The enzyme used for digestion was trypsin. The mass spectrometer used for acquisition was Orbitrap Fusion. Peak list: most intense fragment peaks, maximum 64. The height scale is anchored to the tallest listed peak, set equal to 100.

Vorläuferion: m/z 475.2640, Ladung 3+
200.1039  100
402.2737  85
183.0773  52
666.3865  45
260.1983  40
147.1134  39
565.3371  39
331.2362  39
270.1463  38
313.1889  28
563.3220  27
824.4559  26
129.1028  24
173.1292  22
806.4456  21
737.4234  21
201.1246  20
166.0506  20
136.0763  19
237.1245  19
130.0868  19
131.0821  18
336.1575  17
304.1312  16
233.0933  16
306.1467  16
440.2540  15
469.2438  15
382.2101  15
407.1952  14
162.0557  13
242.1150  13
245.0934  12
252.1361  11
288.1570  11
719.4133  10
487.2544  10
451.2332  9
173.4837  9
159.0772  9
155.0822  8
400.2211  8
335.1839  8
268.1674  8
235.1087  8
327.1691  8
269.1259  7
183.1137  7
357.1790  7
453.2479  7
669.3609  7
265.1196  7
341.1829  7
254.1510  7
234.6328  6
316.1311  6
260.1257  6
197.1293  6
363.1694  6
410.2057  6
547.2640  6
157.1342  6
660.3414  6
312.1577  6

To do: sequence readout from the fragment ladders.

Since the precursor at m/z 475.2640 has charge 3+, its neutral mass is 1422.770 Da.

y series (read from the C-terminus; start 19.018, water plus a proton):
y1 147.1134: +128.0956 = K
y2 260.1983: +113.0849 = L/I
y3 331.2362: +71.0379 = A
y4 402.2737: +71.0375 = A
y5 565.3371: +163.0634 = Y
y6 666.3865: +101.0494 = T
y7 737.4234: +71.0369 = A
y8 824.4559: +87.0325 = S
Step from the last y ion to MH+: 599.32 = a gap, left open

b ladder (N-terminus first), start = proton (1.007):
b2 200.1039: +199.0966 = a mass that would fit A + Q
b3 313.1889: +113.0850 = L/I
b4 400.2211: +87.0322 = S
b5 487.2544: +87.0333 = S

The complement of y 824.4559 lies 113.07 from b 487.2544: L/I

Result: (199.0966 Da)LSSLSATYAALK, incomplete where a mass is shown. Leu and Ile weigh the same, so both are written L.

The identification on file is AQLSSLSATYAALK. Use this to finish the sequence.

The gap of 199.0966 is AQ, calculated 199.096.
The whole peptide comes to 1422.772 Da, against 1422.770 measured.

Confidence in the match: 99%
Interpreted peaks: 129.1028 y1-H2O | 130.0868 y1-NH3 | 131.0821 int. SA-CO | 136.0763 imm. Y | 147.1134 y1 | 159.0772 int. SA | 173.1292 int. LS-CO | 183.0773 b2-NH3 | 183.1137 int. LS-H2O | 200.1039 b2 | 201.1246 int. LS | 235.1087 int. YA | 237.1245 int. TY-CO | 242.1150 int. SAT-H2O | 260.1257 int. SAT | 260.1983 y2 | 265.1196 int. TY | 270.1463 int. LSS-H2O | 288.1570 int. LSS | 306.1467 int. YAA | 313.1889 b3 | 331.2362 y3 | 336.1575 int. ATY | 382.2101 b4-H2O | 400.2211 b4 | 402.2737 y4 | 407.1952 int. ATYA | 469.2438 b5-H2O | 487.2544 b5 | 565.3371 y5 | 666.3865 y6 | 669.3609 b7-H2O | 719.4133 y7-H2O | 737.4234 y7 | 806.4456 y8-H2O | 824.4559 y8